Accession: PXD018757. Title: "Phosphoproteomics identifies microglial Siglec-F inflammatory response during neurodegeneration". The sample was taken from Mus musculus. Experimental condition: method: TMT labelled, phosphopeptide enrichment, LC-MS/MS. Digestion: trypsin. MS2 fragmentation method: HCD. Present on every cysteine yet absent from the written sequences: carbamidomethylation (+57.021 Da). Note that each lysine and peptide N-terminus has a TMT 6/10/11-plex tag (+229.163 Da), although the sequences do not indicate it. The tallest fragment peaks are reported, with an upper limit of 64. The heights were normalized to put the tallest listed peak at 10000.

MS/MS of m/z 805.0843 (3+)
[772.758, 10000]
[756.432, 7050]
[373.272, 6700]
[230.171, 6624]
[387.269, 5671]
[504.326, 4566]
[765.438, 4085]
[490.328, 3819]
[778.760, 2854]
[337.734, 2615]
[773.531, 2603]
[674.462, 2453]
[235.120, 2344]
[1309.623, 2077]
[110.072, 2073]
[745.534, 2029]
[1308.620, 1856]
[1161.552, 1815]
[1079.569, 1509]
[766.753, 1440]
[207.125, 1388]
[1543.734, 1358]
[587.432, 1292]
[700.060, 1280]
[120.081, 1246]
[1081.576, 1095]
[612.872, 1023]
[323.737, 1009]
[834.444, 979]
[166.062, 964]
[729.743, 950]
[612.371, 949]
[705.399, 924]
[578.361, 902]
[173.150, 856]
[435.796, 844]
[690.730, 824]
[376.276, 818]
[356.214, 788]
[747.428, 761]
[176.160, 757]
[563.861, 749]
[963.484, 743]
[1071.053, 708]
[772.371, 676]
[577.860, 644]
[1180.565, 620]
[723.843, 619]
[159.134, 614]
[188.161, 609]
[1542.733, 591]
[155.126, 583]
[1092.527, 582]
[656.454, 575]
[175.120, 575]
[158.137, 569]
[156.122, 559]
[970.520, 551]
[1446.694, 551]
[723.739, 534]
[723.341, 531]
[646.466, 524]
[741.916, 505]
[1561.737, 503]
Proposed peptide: KSVPHFS(+79.97)EEEKEAE - 99%
Mods: phosphorylation on S7
Molecular formula: C95[13C]12H169N21[15N]3O36P
Theoretical neutral mass: 2412.2183 Da
Cleavages seen: 10 of 13
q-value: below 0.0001
Measured neutral mass: 2412.231 Da
Order not shown by the fragments: K11-E14
Ions assigned: 230.171 (whole tag), 387.269 (b3++), 504.326 (b5++), 337.734 (b2++), 773.531 (b3), 674.462 (b2), 1309.623 (y9-H3PO4 isotope), 110.072 (H immonium), 745.534 (a3), 1308.620 (y9-H3PO4), 1161.552 (y8-H3PO4), 587.432 (b1), 120.081 (F immonium), 612.872 (b7-H3PO4++ isotope), 834.444 (y5), 612.371 (b7-H3PO4++), 705.399 (y4), 578.361 (b6++ isotope), 435.796 (b4++), 963.484 (y6), 577.860 (b6++), 723.843 (y10-H3PO4++ isotope), 1542.733 (y11-H3PO4), 1092.527 (y7), 656.454 (b2-H2O), 723.341 (y10-H3PO4++), 646.466 (a2)